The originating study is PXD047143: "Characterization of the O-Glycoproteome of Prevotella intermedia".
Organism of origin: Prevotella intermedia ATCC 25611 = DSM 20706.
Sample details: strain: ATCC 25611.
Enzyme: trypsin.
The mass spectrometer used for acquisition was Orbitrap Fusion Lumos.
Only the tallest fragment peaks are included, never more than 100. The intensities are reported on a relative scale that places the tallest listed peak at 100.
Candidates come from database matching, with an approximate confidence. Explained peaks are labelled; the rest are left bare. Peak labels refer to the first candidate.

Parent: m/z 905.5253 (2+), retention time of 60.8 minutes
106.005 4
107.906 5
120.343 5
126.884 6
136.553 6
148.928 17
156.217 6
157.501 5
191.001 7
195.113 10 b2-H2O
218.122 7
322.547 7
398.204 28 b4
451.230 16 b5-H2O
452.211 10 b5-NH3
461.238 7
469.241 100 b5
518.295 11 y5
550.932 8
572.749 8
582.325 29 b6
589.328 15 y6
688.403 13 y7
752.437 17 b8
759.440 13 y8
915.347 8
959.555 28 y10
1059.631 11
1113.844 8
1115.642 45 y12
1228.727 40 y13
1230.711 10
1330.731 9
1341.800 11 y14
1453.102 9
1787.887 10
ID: (+42.01)-LGANAILGVSLAVAQTAAK (more likely than not)